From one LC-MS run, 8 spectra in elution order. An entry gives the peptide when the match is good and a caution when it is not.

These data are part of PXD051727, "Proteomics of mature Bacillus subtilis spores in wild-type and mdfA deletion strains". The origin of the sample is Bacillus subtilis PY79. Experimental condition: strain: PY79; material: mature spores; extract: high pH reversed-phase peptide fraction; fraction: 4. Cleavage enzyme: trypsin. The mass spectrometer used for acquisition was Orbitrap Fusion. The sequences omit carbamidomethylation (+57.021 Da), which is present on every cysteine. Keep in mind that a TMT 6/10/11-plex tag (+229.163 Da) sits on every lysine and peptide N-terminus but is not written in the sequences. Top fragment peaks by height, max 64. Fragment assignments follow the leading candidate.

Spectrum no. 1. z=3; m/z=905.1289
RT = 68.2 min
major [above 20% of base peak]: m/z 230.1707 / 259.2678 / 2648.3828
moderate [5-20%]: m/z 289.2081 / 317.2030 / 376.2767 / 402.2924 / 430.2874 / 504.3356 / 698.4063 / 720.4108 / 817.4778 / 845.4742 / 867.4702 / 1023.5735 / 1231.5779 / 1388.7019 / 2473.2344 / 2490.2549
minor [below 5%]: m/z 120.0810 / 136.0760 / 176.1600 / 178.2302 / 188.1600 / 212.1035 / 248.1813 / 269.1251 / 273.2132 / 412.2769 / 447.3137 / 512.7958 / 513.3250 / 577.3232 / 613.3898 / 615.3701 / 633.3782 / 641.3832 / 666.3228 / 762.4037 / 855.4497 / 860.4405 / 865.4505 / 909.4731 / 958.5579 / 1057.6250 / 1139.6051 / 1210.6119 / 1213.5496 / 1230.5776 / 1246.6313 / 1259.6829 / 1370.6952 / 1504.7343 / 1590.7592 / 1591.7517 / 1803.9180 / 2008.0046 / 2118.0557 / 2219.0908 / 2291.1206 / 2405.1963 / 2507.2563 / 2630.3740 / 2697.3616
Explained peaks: y(1)+ +K 376.2767, y(2)+ +A 447.3137, y(3)+ +G 504.3356, y(4)+ +E 633.3782, y(5)+ +S 720.4108, y(7)+ +RF 1023.5735, y(10)+ +YSD 1388.7019, y(12)+ +SD 1590.7592, b(1)+ +S 317.2030, b(2)+ +L 430.2874, b(3)+ +M[+15.9949] 577.3232, b(5)+ +QG 762.4037, b(6)+ +F 909.4731, y(4)-H2O+ 615.3701, y(10)-H2O+ 1370.6952, y(17)-NH3+ 2118.0557, b(2)-H2O+ 412.2769, b(3)-CH4SO+ 513.3250, b(4)-CH4SO+ 641.3832, b(5)-CH4SO+ 698.4063, b(6)-CH4SO+ 845.4742, b(7)-CH4SO+ 958.5579, b(8)-CH4SO+ 1057.6250, b(10)-CH4SO+ 1259.6829, a(1)+ 289.2081, a(2)+ 402.2924, immonium F 120.0810, immonium Y 136.0760, tag ion 230.1707, y(12)+ M+1 1591.7517
Top candidate: SLM[+15.9949]QGFIVSDYSDRFSEGAK selected as M+2
Posterior probability: 99%
Could also be: n/a
Elemental formula: C114[13C]8H189N27[15N]2O38S
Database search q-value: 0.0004

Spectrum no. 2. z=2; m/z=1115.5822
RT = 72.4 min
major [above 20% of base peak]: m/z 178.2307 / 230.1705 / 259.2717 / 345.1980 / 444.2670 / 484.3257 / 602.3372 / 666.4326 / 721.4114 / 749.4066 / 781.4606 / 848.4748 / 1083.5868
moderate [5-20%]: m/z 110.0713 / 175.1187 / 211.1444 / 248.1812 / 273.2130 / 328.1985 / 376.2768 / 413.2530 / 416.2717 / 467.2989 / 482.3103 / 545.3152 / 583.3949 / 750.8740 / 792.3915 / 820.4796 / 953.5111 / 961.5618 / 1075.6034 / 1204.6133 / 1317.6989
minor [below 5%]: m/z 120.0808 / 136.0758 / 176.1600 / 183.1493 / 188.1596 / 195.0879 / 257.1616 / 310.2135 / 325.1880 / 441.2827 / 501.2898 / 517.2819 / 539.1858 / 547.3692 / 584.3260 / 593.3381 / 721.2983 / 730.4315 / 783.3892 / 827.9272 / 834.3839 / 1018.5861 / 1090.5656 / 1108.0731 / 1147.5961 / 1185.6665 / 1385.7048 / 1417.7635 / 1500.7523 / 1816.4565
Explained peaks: y(1)+ +R 175.1187, y(4)+ +PLV 484.3257, y(5)+ +V 583.3949, y(6)+ +M[+15.9949] 730.4315, b(1)+ +D 345.1980, b(2)+ +V 444.2670, b(3)+ +T 545.3152, b(4)+ +G 602.3372, b(5)+ +F 749.4066, b(6)+ +V 848.4748, b(7)+ +L 961.5618, b(8)+ +G 1018.5861, b(9)+ +G 1075.6034, y(2)-NH3+ 257.1616, y(4)-NH3+ 467.2989, y(6)-CH4SO+ 666.4326, y(7)-CH4SO+ 781.4606, y(9)-CH4SO+ 953.5111, y(10)-CH4SO+ 1090.5656, y(11)-CH4SO+ 1147.5961, y(12)-CH4SO+ 1204.6133, y(13)-CH4SO+ 1317.6989, b(4)-H2O+ 584.3260, a(2)+ 416.2717, a(5)+ 721.4114, a(6)+ 820.4796, internal PL-CO 183.1493, internal GH 195.0879, internal PL 211.1444, internal VPL 310.2135, immonium H 110.0713, immonium F 120.0808, tag ion 230.1705
Top candidate: DVTGFVLGGHGDDM[+15.9949]VPLVR selected as M+1
Posterior probability: 99%
Could also be: n/a
Elemental formula: C95[13C]4H158N25[15N]O30S
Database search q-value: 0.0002

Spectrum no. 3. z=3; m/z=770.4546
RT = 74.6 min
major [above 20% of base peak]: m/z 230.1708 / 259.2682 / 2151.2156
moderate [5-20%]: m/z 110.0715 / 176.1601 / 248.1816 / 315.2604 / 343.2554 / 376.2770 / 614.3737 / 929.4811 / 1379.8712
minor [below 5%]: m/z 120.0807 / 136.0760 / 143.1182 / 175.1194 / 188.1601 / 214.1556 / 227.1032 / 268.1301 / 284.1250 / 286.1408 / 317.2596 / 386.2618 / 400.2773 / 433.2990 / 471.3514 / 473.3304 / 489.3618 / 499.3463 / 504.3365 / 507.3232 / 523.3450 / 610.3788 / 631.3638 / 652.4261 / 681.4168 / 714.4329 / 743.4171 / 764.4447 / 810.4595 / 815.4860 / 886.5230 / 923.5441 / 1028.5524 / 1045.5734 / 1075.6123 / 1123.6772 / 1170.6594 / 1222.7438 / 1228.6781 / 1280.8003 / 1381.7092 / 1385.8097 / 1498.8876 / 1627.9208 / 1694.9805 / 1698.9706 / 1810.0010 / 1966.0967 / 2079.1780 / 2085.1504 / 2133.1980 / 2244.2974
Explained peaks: y(1)+ +K 376.2770, y(2)+ +F 523.3450, y(3)+ +S 610.3788, y(4)+ +A 681.4168, y(5)+ +E 810.4595, y(6)+ +L 923.5441, y(7)+ +K 1280.8003, y(8)+ +V 1379.8712, y(11)+ +EAD 1694.9805, y(12)+ +D 1810.0010, y(14)+ +GV 1966.0967, b(1)+ +L 343.2554, b(2)+ +G 400.2773, b(3)+ +V 499.3463, b(4)+ +D 614.3737, b(5)+ +E 743.4171, b(7)+ +AD 929.4811, b(8)+ +V 1028.5524, b(9)+ +K 1385.8097, b(10)+ +L 1498.8876, b(12)+ +EA 1698.9706, a(1)+ 315.2604, a(3)+ 471.3514, prec-NH3+++ 764.4447, internal ADV 286.1408, immonium F 120.0807, tag ion 230.1708
Top candidate: LGVDEADVKLEASFK selected as M+1
Posterior probability: 99%
Could also be: n/a
Elemental formula: C96[13C]12H177N20[15N]3O31
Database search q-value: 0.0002

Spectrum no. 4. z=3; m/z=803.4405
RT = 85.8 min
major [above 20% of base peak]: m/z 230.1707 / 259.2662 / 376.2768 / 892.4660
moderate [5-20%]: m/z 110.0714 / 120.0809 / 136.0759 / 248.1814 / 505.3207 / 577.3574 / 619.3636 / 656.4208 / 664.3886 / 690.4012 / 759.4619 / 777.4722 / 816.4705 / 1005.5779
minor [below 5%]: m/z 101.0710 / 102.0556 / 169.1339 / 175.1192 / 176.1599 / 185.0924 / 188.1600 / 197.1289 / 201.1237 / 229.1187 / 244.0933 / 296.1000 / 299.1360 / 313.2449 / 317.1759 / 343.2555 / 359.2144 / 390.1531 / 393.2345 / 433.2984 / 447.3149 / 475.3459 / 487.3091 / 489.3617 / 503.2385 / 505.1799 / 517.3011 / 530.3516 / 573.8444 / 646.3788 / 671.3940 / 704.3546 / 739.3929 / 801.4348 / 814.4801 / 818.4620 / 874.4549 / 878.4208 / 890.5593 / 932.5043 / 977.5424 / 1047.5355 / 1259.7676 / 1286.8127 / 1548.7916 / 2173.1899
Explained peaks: y(1)+ +K 376.2768, y(2)+ +E 505.3207, y(3)+ +N 619.3636, y(4)+ +A 690.4012, y(5)+ +Q 818.4620, y(6)+ +N 932.5043, y(7)+ +N[+0.9840] 1047.5355, b(1)+ +Y 393.2345, b(3)+ +LA 577.3574, b(4)+ +S 664.3886, b(5)+ +L 777.4722, b(6)+ +L 890.5593, b(7)+ +D 1005.5779, y(2)-H2O+ 487.3091, y(5)-NH3+ 801.4348, b(4)-H2O+ 646.3788, b(5)-H2O+ 759.4619, internal DAG 244.0933, immonium Q 101.0710, immonium E 102.0556, immonium Y 136.0759, tag ion 230.1707
Top candidate: YLASLLDAGNLN[+0.9840]NQANEK selected as M+1
Posterior probability: 45%
Could also be: YLASLLDAGNLNNQANEK selected as M+2 (40%)

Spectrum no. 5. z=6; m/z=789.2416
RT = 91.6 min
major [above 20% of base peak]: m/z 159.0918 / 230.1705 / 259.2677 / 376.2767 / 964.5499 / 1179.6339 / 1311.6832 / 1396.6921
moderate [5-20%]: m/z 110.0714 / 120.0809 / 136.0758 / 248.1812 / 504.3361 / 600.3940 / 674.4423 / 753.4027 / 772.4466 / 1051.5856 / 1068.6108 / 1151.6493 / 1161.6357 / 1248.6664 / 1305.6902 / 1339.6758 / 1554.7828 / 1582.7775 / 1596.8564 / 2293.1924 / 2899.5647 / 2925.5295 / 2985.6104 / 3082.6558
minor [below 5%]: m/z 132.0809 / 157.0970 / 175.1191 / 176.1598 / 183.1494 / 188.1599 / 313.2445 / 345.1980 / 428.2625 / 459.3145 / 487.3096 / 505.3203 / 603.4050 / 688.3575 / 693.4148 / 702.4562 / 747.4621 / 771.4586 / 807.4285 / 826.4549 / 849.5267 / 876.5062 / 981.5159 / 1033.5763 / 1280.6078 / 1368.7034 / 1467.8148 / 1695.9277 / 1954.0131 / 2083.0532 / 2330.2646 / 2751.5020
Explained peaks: y(1)+ +R 175.1191, b(1)+ +D 345.1980, b(2)+ +K 702.4562, b(3)+ +F 849.5267, b(4)+ +D 964.5499, b(5)+ +S 1051.5856, b(6)+ +Q 1179.6339, b(7)+ +C 1339.6758, b(8)+ +G 1396.6921, b(9)+ +W 1582.7775, y(4)-CH4SO+ 428.2625, y(7)-CH4SO+ 753.4027, y(9)-CH4SO+ 981.5159, y(11)-CH4SO+ 1467.8148, y(12)-CH4SO+ 1596.8564, y(13)-CH4SO+ 1695.9277, y(15)-CH4SO+ 1954.0131, y(16)-CH4SO+ 2083.0532, y(18)-CH4SO+ 2293.1924, y(20)-CH4SO+ 2751.5020, y(22)-CH4SO+ 2985.6104, y(23)-CH4SO+ 3082.6558, b(5)-H2O+ 1033.5763, b(6)-H2O+ 1161.6357, a(6)+ 1151.6493, a(7)+ 1311.6832, a(8)+ 1368.7034, a(9)+ 1554.7828, internal EKL 600.3940, internal SFTK 693.4148, immonium H 110.0714, immonium F 120.0809, immonium W 159.0918, tag ion 230.1705
Top candidate: DKFDSQCGWPSFTKPIEEEVEEKLDTSHGM[+15.9949]IR selected as M+2
Posterior probability: 90%
Could also be: n/a
Elemental formula: C197[13C]16H331N47[15N]4O65S2
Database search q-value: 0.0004

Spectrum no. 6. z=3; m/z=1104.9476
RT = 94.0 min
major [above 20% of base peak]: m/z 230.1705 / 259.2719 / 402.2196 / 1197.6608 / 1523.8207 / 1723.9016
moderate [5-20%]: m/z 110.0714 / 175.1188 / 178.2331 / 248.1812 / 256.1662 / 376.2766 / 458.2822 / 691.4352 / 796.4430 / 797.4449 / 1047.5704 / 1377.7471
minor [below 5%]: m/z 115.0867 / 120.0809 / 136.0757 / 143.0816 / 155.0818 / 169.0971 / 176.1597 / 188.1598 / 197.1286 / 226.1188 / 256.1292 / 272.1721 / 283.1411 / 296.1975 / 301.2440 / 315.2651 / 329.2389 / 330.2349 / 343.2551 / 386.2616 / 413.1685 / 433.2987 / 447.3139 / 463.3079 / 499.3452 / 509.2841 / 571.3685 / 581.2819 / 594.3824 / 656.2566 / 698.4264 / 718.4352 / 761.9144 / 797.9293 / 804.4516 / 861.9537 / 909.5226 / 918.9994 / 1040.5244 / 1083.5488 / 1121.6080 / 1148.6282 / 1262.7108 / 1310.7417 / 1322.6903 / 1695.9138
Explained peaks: y(1)+ +R 175.1188, y(2)+ +P 272.1721, y(9)+ 1047.5704, y(10)+ +T 1148.6282, b(2)+ +GD 402.2196, b(7)+ 1197.6608, b(8)+ +L 1310.7417, b(10)++ +PD 761.9144, b(11)++ +A 797.4449, b(12)++ +E 861.9537, internal TPG 256.1292, internal PDAE 413.1685, internal PPKED 796.4430, internal PPKEDL 909.5226, immonium Y 136.0757, tag ion 230.1705
Top candidate: GDPPKEDLPDAEIVNLTPGTMLYLPR selected as M+3
Posterior probability: 85%
Could also be: GDPPKEDLPDAEIVN[+0.9840]LTPGTMLYLPR selected as M+2 (5%)
Elemental formula: C143[13C]8H243N33[15N]2O45S
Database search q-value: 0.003

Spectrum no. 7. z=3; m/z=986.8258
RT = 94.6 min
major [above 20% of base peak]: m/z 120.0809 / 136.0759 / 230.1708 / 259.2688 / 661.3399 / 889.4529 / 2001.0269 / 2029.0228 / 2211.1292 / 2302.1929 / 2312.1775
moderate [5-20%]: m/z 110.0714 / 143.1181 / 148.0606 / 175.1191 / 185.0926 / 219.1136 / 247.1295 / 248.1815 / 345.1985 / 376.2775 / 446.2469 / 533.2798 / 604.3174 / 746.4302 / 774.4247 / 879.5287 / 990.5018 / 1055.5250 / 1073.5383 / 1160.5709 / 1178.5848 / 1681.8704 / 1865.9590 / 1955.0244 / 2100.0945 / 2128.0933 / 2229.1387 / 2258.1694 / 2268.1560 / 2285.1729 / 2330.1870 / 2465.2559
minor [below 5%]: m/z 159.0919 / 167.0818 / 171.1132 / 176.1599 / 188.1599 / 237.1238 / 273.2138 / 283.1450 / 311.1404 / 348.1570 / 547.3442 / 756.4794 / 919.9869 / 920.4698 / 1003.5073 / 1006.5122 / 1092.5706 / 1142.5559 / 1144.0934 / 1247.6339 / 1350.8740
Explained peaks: y(1)+ +E 148.0606, y(2)+ +V 247.1295, b(1)+ +D 345.1985, b(2)+ +T 446.2469, b(3)+ +S 533.2798, b(4)+ +A 604.3174, b(5)+ +G 661.3399, b(6)+ +I 774.4247, b(7)+ +D 889.4529, b(8)+ +T 990.5018, b(10)+ +TS 1178.5848, b(14)+ 1681.8704, b(16)+ +PS 1865.9590, b(17)+ +Y 2029.0228, b(18)+ +V 2128.0933, b(19)+ +T 2229.1387, b(20)+ +T 2330.1870, b(9)-H2O+ 1073.5383, b(10)-H2O+ 1160.5709, b(19)-H2O+ 2211.1292, b(20)-H2O+ 2312.1775, a(6)+ 746.4302, a(17)+ 2001.0269, a(18)+ 2100.0945, a(20)+ 2302.1929, internal GI-CO 143.1181, internal PS-H2O 167.0818, internal GI 171.1132, internal PS 185.0926, internal FA 219.1136, internal YF-CO 283.1450, internal YF 311.1404, internal PSY 348.1570, immonium F 120.0809, immonium Y 136.0759, tag ion 230.1708
Top candidate: DTSAGIDTTSIFSRPSYVTTYFAVE selected as M+1
Posterior probability: 99%
Could also be: n/a
Elemental formula: C130[13C]4H202N29[15N]O45
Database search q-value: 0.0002

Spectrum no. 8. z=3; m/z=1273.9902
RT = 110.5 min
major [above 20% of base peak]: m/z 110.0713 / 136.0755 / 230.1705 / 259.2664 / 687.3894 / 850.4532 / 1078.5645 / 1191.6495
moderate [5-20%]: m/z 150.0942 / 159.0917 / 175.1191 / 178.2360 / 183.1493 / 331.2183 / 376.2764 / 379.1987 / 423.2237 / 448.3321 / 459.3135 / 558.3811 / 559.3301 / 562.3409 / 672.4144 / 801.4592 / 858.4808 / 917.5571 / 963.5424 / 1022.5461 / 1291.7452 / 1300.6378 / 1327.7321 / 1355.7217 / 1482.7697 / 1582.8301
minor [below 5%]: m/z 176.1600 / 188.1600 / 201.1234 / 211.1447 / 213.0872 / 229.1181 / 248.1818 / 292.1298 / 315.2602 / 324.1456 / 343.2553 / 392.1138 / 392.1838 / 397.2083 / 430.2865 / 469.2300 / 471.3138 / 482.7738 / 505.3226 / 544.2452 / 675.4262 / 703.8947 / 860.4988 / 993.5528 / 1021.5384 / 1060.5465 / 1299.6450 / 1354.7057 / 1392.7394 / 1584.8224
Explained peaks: y(1)+ +K 376.2764, b(1)+ +L 343.2553, b(2)+ +Q 471.3138, b(4)+ +TD 687.3894, b(5)+ +Y 850.4532, b(6)+ +I 963.5424, b(7)+ +D 1078.5645, b(8)+ +L 1191.6495, b(9)+ +Y 1354.7057, b(10)+ +Q 1482.7697, y(2)-CH4SO+ 459.3135, y(3)-CH4SO+ 558.3811, y(10)-CH4SO+ 1327.7321, b(7)-H2O+ 1060.5465, a(1)+ 315.2602, internal DYI 392.1838, internal PDPL 423.2237, internal PIEE 469.2300, immonium H 110.0713, immonium Y 136.0755, immonium W 159.0917, tag ion 230.1705
Top candidate: LQTDYIDLYQVHWPDPLVPIEETAEVM[+15.9949]K selected as M+3
Posterior probability: 60%
Could also be: LQTDYIDLYQ[+0.9840]VHWPDPLVPIEETAEVM[+15.9949]K selected as M+2 (20%); LQTDYIDLYQVHW[+15.9949]PDPLVPIEETAEVMK selected as M+3 (5%)